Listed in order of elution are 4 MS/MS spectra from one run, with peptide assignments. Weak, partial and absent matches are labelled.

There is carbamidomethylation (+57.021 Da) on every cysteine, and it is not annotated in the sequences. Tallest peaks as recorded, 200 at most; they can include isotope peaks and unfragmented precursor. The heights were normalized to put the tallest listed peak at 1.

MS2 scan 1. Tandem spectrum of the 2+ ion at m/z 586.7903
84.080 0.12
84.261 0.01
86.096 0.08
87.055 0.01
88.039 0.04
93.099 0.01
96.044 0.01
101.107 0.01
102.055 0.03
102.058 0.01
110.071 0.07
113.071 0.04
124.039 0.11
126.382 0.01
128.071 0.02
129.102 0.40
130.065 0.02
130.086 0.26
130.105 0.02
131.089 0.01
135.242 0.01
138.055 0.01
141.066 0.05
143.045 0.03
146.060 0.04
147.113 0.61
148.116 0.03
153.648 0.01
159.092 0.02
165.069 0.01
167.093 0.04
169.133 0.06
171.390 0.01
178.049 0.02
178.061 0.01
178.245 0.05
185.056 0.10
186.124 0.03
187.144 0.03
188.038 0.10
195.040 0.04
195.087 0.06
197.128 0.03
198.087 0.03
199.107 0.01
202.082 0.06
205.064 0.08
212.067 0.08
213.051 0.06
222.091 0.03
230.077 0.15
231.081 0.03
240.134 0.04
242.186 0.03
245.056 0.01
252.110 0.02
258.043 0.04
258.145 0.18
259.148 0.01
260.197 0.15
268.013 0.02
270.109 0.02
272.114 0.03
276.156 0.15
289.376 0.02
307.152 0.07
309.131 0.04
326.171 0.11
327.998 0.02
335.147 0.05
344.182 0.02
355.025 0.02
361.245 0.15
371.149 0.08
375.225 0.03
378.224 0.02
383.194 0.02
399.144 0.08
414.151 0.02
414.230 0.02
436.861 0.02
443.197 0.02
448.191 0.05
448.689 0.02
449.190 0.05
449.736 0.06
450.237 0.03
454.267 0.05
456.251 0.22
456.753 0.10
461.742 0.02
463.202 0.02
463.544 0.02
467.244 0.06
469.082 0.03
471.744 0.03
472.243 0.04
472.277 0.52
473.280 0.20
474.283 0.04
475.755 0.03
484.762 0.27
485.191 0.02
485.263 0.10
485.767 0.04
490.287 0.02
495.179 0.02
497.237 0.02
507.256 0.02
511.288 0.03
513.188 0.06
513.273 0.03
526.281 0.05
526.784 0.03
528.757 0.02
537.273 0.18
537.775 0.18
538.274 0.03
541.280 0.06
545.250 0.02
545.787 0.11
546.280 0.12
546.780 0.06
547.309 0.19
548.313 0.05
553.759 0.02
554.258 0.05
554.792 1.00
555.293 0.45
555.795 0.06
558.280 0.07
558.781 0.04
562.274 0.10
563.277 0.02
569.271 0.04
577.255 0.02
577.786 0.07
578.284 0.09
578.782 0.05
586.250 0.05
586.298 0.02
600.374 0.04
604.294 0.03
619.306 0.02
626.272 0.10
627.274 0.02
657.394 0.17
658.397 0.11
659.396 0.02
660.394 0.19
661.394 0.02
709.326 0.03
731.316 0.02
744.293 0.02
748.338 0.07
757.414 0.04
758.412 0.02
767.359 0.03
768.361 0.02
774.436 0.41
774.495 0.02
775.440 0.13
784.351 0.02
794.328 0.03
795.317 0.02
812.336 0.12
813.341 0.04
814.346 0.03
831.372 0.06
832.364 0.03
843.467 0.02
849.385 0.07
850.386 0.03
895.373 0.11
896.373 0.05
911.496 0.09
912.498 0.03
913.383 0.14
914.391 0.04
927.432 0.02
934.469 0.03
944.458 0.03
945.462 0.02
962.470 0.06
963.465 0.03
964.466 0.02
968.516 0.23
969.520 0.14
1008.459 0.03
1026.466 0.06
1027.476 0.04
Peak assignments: 84.080 = immonium K-NH3; 86.096 = immonium L/I; 87.055 = immonium N; 101.107 = immonium K; 102.055 = immonium E; 110.071 = immonium H; 129.102 = y1-H2O; 130.086 = y1-NH3; 130.105 = y1-H2O iso1; 131.089 = y1-NH3 iso1; 141.066 = b2-CH4SO; 147.113 = y1; 148.116 = y1 iso1; 167.093 = GH-CO internal; 195.087 = GH internal; 198.087 = b3-CH4SO; 205.064 = b2; 242.186 = y2-H2O; 252.110 = HN internal; 260.197 = y2; 309.131 = GHN internal; 326.171 = ETL-H2O internal; 335.147 = b4-CH4SO; 344.182 = ETL internal; 361.245 = y3; 371.149 = a4; 399.144 = b4; 448.191 = b9-H2O²⁺; 448.689 = b9-H2O²⁺ iso1; 449.190 = b5-CH4SO; 456.251 = y8²⁺; 456.753 = y8²⁺ iso1; 472.277 = y4-H2O; 473.280 = y4-H2O iso1; 474.283 = y4-H2O iso2; 475.755 = y9-H2O²⁺; 484.762 = y9²⁺; 485.191 = a5; 485.263 = y9²⁺ iso1; 485.767 = y9²⁺ iso2; 490.287 = y4; 495.179 = b5-H2O; 513.188 = b5; 526.281 = y10-CH4SO²⁺; 526.784 = y10-CH4SO²⁺ iso1; 547.309 = y5; 548.313 = y5 iso1; 554.792 = precursor-CH4SO²⁺; 555.293 = precursor-CH4SO²⁺ iso1; 555.795 = precursor-CH4SO²⁺ iso2; 558.280 = y10²⁺; 558.781 = y10²⁺ iso1; 562.274 = b6-CH4SO; 563.277 = b6-CH4SO iso1; 577.786 = precursor-H2O²⁺; 578.284 = precursor-H2O²⁺ iso1; 578.782 = precursor-H2O²⁺ iso2; 626.272 = b6; 627.274 = b6 iso1; 660.394 = y6; 661.394 = y6 iso1; 748.338 = b8-CH4SO; 757.414 = y7-NH3; 758.412 = y7-NH3 iso1; 774.436 = y7; 775.440 = y7 iso1; 794.328 = b8-H2O; 795.317 = b8-NH3; 812.336 = b8; 813.341 = b8 iso1; 814.346 = b8 iso2; 849.385 = b9-CH4SO; 850.386 = b9-CH4SO iso1; 895.373 = b9-H2O; 896.373 = b9-H2O iso1; 911.496 = y8; 912.498 = y8 iso1; 913.383 = b9; 914.391 = b9 iso1; 962.470 = b10-CH4SO; 963.465 = b10-CH4SO iso1; 964.466 = b10-CH4SO iso2; 968.516 = y9; 969.520 = y9 iso1; 1008.459 = b10-H2O; 1026.466 = b10; 1027.476 = b10 iso1
Assignment: GM(ox)GHNLGETLK
Conf.: near certain
Molecular formula: C48H81N15O17S
Matched intensity: 68%
Order not shown by the fragments: none

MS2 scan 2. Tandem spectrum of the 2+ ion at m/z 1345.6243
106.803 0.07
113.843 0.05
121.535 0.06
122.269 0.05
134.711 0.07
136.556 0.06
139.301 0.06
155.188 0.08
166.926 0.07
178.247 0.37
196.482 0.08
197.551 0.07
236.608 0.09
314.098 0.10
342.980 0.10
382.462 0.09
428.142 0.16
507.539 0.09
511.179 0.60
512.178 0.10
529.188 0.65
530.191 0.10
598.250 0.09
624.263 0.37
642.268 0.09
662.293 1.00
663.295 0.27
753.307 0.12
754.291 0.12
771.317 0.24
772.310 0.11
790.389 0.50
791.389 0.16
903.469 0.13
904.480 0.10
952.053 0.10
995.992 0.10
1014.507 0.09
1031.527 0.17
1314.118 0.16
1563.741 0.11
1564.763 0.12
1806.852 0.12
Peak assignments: 314.098 = b3; 428.142 = b4; 511.179 = b5-H2O; 512.178 = b5-H2O iso1; 529.188 = b5; 530.191 = b5 iso1; 624.263 = b6-H2O; 642.268 = b6; 662.293 = y6; 663.295 = y6 iso1; 753.307 = b7-H2O; 754.291 = b7-NH3; 771.317 = b7; 790.389 = y7; 791.389 = y7 iso1; 903.469 = y8; 904.480 = y8 iso1; 1014.507 = y9-NH3; 1031.527 = y9; 1563.741 = y14; 1806.852 = y16
Assignment: (+26)-DGDNTIELNEANSM(ox)IQIKPNSGCK
Conf.: toss-up

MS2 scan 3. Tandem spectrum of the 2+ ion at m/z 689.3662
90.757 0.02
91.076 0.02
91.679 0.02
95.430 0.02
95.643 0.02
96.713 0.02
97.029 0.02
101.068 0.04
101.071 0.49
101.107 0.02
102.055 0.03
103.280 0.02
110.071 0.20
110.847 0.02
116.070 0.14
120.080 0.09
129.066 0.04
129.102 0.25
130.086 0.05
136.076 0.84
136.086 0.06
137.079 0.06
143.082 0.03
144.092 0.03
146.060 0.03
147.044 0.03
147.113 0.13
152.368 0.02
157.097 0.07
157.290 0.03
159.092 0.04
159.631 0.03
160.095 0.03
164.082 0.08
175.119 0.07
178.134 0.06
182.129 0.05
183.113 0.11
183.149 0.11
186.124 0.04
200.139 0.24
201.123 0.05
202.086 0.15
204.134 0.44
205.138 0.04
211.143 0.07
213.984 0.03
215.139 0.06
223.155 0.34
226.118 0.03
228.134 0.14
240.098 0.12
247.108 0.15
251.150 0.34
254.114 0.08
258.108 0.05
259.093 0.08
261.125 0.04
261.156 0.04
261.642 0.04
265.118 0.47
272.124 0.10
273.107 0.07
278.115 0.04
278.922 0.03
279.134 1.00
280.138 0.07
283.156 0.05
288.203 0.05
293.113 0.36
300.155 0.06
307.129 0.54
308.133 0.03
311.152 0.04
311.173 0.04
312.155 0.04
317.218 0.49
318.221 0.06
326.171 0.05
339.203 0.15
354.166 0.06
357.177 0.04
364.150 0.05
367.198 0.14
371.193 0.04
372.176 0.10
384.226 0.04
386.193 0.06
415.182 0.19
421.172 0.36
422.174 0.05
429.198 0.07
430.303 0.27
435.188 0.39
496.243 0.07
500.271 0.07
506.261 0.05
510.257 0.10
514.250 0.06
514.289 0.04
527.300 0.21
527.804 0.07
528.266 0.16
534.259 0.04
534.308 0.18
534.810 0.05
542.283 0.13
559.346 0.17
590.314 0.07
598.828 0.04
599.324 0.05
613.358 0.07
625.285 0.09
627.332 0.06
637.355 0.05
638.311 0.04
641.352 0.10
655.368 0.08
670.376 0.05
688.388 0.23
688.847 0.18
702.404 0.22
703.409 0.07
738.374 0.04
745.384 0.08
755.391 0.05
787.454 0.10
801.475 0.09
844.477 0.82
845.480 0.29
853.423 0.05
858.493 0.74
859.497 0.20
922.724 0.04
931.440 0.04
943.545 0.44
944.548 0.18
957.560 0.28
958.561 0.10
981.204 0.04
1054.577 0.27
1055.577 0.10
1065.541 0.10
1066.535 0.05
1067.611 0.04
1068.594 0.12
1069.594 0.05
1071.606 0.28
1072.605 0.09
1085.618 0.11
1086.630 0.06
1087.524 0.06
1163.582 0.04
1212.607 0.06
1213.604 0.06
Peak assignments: 101.071 = immonium Q; 101.107 = immonium K; 102.055 = immonium E; 129.102 = y1-H2O; 130.086 = y1-NH3; 136.076 = immonium Y; 137.079 = immonium Y iso1; 147.113 = y1; 157.097 = VG internal; 186.124 = y2-H2O; 200.139 = QV-CO internal; 204.134 = y2; 205.138 = y2 iso1; 228.134 = QV internal; 254.114 = E(me)Q-H2O internal; 259.093 = EE internal; 272.124 = E(me)Q internal; 279.134 = a2; 280.138 = a2 iso1; 307.129 = b2; 308.133 = b2 iso1; 317.218 = y3; 318.221 = y3 iso1; 354.166 = EEI-H2O internal; 371.193 = E(me)QV internal; 372.176 = EEI internal; 384.226 = QVGV internal; 415.182 = GVEE internal; 430.303 = y4; 435.188 = b3; 506.261 = a4; 527.300 = y10-H2O²⁺; 527.804 = y10-H2O²⁺ iso1; 534.259 = b4; 559.346 = y5; 598.828 = y11-H2O²⁺; 599.324 = y11-NH3²⁺; 670.376 = y6-H2O; 787.454 = y7; 844.477 = y8; 845.480 = y8 iso1; 943.545 = y9; 944.548 = y9 iso1; 1054.577 = y10-NH3; 1055.577 = y10-NH3 iso1; 1071.606 = y10; 1072.605 = y10 iso1; 1213.604 = b11-H2O
Assignment: YE(me)QVGVEEILGK
Conf.: toss-up
Close rivals: YEQVGVE(me)EILGK (long shot)
Positional isomers that this scan does not fully resolve.

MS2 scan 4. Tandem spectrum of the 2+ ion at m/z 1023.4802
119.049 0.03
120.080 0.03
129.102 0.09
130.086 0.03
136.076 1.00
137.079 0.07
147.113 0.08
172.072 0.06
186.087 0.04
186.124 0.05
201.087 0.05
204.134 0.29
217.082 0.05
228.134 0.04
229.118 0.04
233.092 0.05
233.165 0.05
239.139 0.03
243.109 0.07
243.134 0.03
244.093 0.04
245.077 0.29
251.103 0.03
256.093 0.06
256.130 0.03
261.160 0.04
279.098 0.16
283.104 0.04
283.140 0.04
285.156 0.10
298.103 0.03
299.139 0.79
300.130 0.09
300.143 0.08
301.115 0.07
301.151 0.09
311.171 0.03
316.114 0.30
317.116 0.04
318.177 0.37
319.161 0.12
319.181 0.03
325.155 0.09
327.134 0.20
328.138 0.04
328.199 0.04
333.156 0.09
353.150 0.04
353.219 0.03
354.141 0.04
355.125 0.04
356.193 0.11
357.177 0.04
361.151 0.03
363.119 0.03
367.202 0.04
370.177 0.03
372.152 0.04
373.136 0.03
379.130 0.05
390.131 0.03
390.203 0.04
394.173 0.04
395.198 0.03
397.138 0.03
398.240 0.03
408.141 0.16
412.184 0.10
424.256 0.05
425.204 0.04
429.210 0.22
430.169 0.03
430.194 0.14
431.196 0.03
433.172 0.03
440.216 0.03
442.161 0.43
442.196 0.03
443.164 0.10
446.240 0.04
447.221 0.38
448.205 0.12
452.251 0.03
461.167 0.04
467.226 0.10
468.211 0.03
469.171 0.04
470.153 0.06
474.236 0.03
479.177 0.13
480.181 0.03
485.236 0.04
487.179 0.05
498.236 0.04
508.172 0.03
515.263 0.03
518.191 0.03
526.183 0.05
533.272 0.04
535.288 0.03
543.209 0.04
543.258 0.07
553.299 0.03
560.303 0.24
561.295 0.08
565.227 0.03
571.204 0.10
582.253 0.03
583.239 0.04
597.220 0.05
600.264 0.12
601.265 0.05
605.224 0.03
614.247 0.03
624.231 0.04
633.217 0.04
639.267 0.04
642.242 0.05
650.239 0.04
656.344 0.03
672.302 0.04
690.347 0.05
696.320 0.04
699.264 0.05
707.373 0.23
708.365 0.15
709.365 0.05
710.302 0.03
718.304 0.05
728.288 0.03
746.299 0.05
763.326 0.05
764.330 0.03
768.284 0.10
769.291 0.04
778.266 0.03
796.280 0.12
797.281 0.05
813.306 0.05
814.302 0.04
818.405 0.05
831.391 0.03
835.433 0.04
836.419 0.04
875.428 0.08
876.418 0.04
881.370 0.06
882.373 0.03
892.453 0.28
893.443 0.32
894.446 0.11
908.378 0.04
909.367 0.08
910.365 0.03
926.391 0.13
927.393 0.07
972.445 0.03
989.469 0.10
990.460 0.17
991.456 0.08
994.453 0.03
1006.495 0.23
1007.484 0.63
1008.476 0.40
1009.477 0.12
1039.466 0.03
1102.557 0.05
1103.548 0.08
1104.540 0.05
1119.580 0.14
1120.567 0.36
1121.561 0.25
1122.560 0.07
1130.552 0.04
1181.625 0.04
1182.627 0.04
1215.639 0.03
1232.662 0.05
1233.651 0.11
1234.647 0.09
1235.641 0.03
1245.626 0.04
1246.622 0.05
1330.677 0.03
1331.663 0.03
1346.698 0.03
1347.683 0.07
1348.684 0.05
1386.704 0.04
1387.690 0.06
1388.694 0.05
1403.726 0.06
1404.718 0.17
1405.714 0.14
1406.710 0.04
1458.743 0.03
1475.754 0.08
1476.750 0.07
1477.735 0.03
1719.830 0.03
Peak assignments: 120.080 = immonium F; 129.102 = y1-H2O; 130.086 = y1-NH3; 136.076 = immonium Y; 137.079 = immonium Y iso1; 147.113 = y1; 172.072 = GN internal; 186.087 = GQ internal; 186.124 = y2-H2O; 201.087 = EA internal; 204.134 = y2; 217.082 = DE-CO internal; 228.134 = NL internal; 229.118 = IN(deam) internal; 233.165 = FI-CO internal; 243.109 = AGN internal; 243.134 = IE internal; 244.093 = EN internal; 245.077 = DE internal; 251.103 = YD-CO internal; 261.160 = FI internal; 279.098 = YD internal; 285.156 = GNL internal; 298.103 = DEA-H2O internal; 299.139 = a2; 300.143 = a2 iso1; 301.115 = N(deam)GQ internal; 301.151 = y3-NH3; 316.114 = DEA internal; 317.116 = DEA internal iso1; 318.177 = y3; 319.181 = y3 iso1; 327.134 = b2; 328.138 = b2 iso1; 333.156 = GQF internal; 356.193 = AGNL internal; 357.177 = IEN internal; 372.152 = EAGN internal; 373.136 = DEAG internal; 390.131 = YDE-H2O internal; 390.203 = FIE internal; 398.240 = GNLI internal; 408.141 = YDE internal; 429.210 = y4-H2O; 430.194 = y4-NH3; 431.196 = y4-NH3 iso1; 442.161 = b3; 443.164 = b3 iso1; 446.240 = GQFI internal; 447.221 = y4; 479.177 = YDEA internal; 480.181 = YDEA internal iso1; 543.209 = a4; 560.303 = y5; 571.204 = b4; 614.247 = a5; 624.231 = b5-H2O; 642.242 = b5; 690.347 = y6-NH3; 699.264 = b6; 707.373 = y6; 796.280 = b7-NH3; 797.281 = b7-NH3 iso1; 813.306 = b7; 818.405 = y7-NH3; 835.433 = y7; 875.428 = y8-NH3; 892.453 = y8; 908.378 = b8-H2O; 909.367 = b8-NH3; 910.365 = b8-NH3 iso1; 926.391 = b8; 927.393 = b8 iso1; 989.469 = y9-H2O; 990.460 = y9-NH3; 991.456 = y9-NH3 iso1; 1007.484 = y9; 1039.466 = b9; 1102.557 = y10-H2O; 1103.548 = y10-NH3; 1120.567 = y10; 1121.561 = y10 iso1; 1122.560 = y10 iso2; 1215.639 = y11-H2O; 1233.651 = y11; 1234.647 = y11 iso1; 1235.641 = y11 iso2; 1330.677 = y12-NH3; 1347.683 = y12; 1348.684 = y12 iso1; 1386.704 = y13-H2O; 1387.690 = y13-NH3; 1388.694 = y13-NH3 iso1; 1404.718 = y13; 1405.714 = y13 iso1; 1406.710 = y13 iso2; 1475.754 = y14; 1476.750 = y14 iso1; 1719.830 = y16
Assignment: YYDEAGNLIN(deam)GQFIENGK
Conf.: very likely
Close rivals: YYDEAGNLINGQ(deam)FIENGK (long shot)
Positional isomers that this scan does not fully resolve.
Molecular formula: C91H132N22O32
Matched intensity: 67%
Order not shown by the fragments: none

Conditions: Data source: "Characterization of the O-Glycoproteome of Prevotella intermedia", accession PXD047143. This sample is of Prevotella intermedia ATCC 25611 = DSM 20706 origin. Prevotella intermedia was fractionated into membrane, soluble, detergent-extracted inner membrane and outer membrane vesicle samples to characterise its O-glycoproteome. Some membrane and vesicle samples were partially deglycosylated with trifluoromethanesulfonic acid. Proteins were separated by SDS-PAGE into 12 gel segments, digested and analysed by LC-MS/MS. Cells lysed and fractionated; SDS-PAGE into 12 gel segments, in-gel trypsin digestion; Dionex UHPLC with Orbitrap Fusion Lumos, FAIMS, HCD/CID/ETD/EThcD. The sample: strain: ATCC 25611. The peptides come from proteins digested with trypsin. MS instrument: Orbitrap Fusion Lumos.